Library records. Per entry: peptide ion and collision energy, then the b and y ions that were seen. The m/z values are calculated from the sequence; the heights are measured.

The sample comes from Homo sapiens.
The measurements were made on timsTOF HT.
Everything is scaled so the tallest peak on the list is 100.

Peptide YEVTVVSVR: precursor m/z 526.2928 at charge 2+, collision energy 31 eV
888.515 ... 44.0 <y(8)>
759.472 ... 75.0 <y(7)>
660.404 ... 100.0 <y(6)>
559.356 ... 49.0 <y(5)>
460.288 ... 69.0 <y(4)>
361.219 ... 52.0 <y(3)>
293.113 ... 67.0 <b(2)>

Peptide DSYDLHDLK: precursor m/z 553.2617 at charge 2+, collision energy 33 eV
990.489 ... 27.2 <y(8)>
959.411 ... 25.0 <b(8)>
903.457 ... 48.9 <y(7)>
846.326 ... 41.3 <b(7)>
740.394 ... 69.0 <y(6)>
731.299 ... 30.4 <b(6)>
625.367 ... 100.0 <y(5)>
594.241 ... 25.0 <b(5)>
512.283 ... 25.0 <y(4)>
481.157 ... 23.9 <b(4)>
375.224 ... 32.6 <y(3)>
366.130 ... 48.9 <b(3)>
260.197 ... 66.8 <y(2)>
203.066 ... 27.2 <b(2)>

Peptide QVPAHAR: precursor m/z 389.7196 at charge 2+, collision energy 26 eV
650.373 ... 6.6 <y(6)>
551.305 ... 100.0 <y(5)>
533.283 ... 0.9 <b(5)>
454.252 ... 20.6 <y(4)>
383.215 ... 12.2 <y(3)>
246.156 ... 2.9 <y(2)>
228.134 ... 1.6 <b(2)>

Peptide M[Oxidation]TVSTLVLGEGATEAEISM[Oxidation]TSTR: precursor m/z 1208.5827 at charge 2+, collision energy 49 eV
1668.775 ... 46.9 <y(16)>
1605.768 ... 32.7 <b(16)>
1555.690 ... 35.4 <y(15)>
1476.725 ... 31.0 <b(15)>
1369.626 ... 44.2 <y(13)>
1241.568 ... 53.1 <y(11)>
1175.598 ... 52.2 <b(12)>
1140.520 ... 32.7 <y(10)>
1104.561 ... 51.3 <b(11)>
1011.478 ... 78.8 <y(9)>
940.440 ... 23.0 <y(8)>
918.496 ... 39.8 <b(9)>
861.475 ... 66.4 <b(8)>
811.398 ... 34.5 <y(7)>
748.391 ... 100.0 <b(7)>
698.314 ... 36.3 <y(6)>
649.323 ... 40.7 <b(6)>
536.238 ... 25.7 <b(5)>
464.246 ... 96.5 <y(4)>
348.159 ... 72.6 <b(3)>
249.090 ... 47.8 <b(2)>

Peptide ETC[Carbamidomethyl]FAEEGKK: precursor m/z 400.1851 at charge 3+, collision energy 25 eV
808.420 ... 67.5 <y(7)>
661.352 ... 100.0 <y(6)>
609.234 ... 15.9 <b(5)>
590.314 ... 57.6 <y(5)>
538.197 ... 19.9 <b(4)>
484.729 ... 54.3 <y(8)^2>
461.272 ... 45.7 <y(4)>
404.714 ... 64.9 <y(7)^2>
332.229 ... 91.4 <y(3)>
331.179 ... 64.9 <y(6)^2>

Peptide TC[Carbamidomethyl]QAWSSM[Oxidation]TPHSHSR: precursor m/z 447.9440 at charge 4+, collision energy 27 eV
821.401 ... 21.1 <y(7)>
720.354 ... 26.3 <y(6)>
623.301 ... 52.6 <y(5)>
571.754 ... 100.0 <y(10)^2>
528.238 ... 49.3 <y(9)^2>
486.242 ... 65.1 <y(4)>
399.210 ... 56.6 <y(3)>
390.144 ... 65.1 <b(3)>
360.680 ... 55.3 <y(6)^2>
262.151 ... 59.2 <y(2)>

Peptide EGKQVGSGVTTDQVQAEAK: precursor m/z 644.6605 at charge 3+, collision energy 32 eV
1159.559 ... 27.5 <b(12)>
1090.537 ... 27.5 <y(10)>
989.490 ... 20.4 <y(9)>
943.484 ... 43.7 <b(10)>
888.442 ... 21.8 <y(8)>
873.455 ... 50.0 <y(17)^2>
842.437 ... 71.1 <b(9)>
773.415 ... 48.6 <y(7)>
745.378 ... 38.0 <y(15)^2>
743.368 ... 100.0 <b(8)>
693.847 ... 63.4 <b(14)^2>
686.347 ... 24.6 <b(7)>
645.357 ... 50.0 <y(6)>
644.312 ... 40.8 <b(13)^2>
595.307 ... 64.1 <y(11)^2>
580.283 ... 47.2 <b(12)^2>
546.288 ... 41.6 <y(5)>
545.772 ... 83.8 <y(10)^2>
542.293 ... 23.2 <b(5)>
495.249 ... 38.0 <y(9)^2>
472.246 ... 47.9 <b(10)^2>
443.225 ... 56.3 <b(4)>
418.230 ... 59.1 <y(4)>
372.188 ... 75.3 <b(8)^2>
347.193 ... 23.9 <y(3)>

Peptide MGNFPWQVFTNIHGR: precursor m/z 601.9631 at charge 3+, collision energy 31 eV
1257.649 ... 51.5 <y(10)>
1071.569 ... 25.4 <y(9)>
960.440 ... 22.5 <b(8)>
943.511 ... 62.3 <y(8)>
861.371 ... 23.9 <b(7)>
844.442 ... 100.0 <y(7)>
836.921 ... 42.0 <y(14)^2>
751.389 ... 71.7 <y(12)^2>
733.313 ... 18.1 <b(6)>
697.374 ... 72.5 <y(6)>
677.854 ... 36.2 <y(11)^2>
629.328 ... 90.6 <y(10)^2>
596.326 ... 90.6 <y(5)>
536.288 ... 34.8 <y(9)^2>
482.283 ... 31.9 <y(4)>
450.181 ... 32.6 <b(4)>
422.725 ... 72.5 <y(7)^2>
369.199 ... 38.4 <y(3)>
349.191 ... 71.0 <y(6)^2>
303.112 ... 100.0 <b(3)>
232.140 ... 47.8 <y(2)>

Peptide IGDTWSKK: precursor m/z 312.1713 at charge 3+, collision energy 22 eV
764.394 ... 27.1 <y(6)>
649.367 ... 56.5 <y(5)>
548.319 ... 58.2 <y(4)>
382.701 ... 100.0 <y(6)^2>
362.240 ... 40.2 <y(3)>
325.187 ... 41.0 <y(5)^2>
275.208 ... 36.1 <y(2)>

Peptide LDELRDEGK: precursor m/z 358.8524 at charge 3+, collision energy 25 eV
846.432 ... 9.9 <y(7)>
717.389 ... 100.0 <y(6)>
604.305 ... 79.6 <y(5)>
481.233 ... 72.5 <y(8)^2>
448.204 ... 46.8 <y(4)>
436.211 ... 8.5 <b(7)^2>
423.719 ... 48.3 <y(7)^2>
359.198 ... 33.3 <y(6)^2>
358.161 ... 9.5 <b(3)>
333.177 ... 32.8 <y(3)>
302.656 ... 18.5 <y(5)^2>
204.134 ... 13.9 <y(2)>

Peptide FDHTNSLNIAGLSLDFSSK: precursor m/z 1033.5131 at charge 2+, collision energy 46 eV
1666.865 ... 18.9 <y(16)>
1598.781 ... 19.6 <b(15)>
1483.754 ... 27.3 <b(14)>
1451.774 ... 26.6 <y(14)>
1370.670 ... 18.9 <b(13)>
1364.742 ... 28.0 <y(13)>
1283.638 ... 41.3 <b(12)>
1251.658 ... 62.9 <y(12)>
1170.554 ... 36.4 <b(11)>
1137.615 ... 61.5 <y(11)>
1113.532 ... 35.7 <b(10)>
1042.495 ... 97.9 <b(9)>
1024.531 ... 33.6 <y(10)>
953.494 ... 51.8 <y(9)>
929.411 ... 100.0 <b(8)>
896.472 ... 33.6 <y(8)>
815.368 ... 89.5 <b(7)>
783.388 ... 85.3 <y(7)>
702.284 ... 47.6 <b(6)>
696.356 ... 30.1 <y(6)>
615.252 ... 29.4 <b(5)>
583.272 ... 71.3 <y(5)>
501.209 ... 64.4 <b(4)>
468.245 ... 62.3 <y(4)>
400.162 ... 31.5 <b(3)>
321.177 ... 51.0 <y(3)>
234.145 ... 52.4 <y(2)>

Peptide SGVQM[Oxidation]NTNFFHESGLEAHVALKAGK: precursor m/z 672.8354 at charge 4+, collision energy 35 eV
1280.732 ... 30.3 <y(13)>
1085.556 ... 34.9 <y(20)^2>
1023.595 ... 35.8 <y(10)>
995.425 ... 28.4 <b(9)>
978.010 ... 47.7 <y(18)^2>
894.552 ... 49.5 <y(9)>
847.455 ... 67.9 <y(16)^2>
833.370 ... 56.9 <b(15)^2>
823.515 ... 56.0 <y(8)>
773.920 ... 89.0 <y(15)^2>
734.314 ... 42.2 <b(7)>
705.391 ... 100.0 <y(14)^2>
686.456 ... 51.4 <y(7)>
640.280 ... 46.8 <b(11)^2>
587.388 ... 45.9 <y(6)>
519.223 ... 32.1 <b(5)>
516.350 ... 63.3 <y(5)>
447.780 ... 42.2 <y(9)^2>
412.261 ... 54.2 <y(8)^2>
403.266 ... 30.3 <y(4)>
244.129 ... 76.1 <b(3)>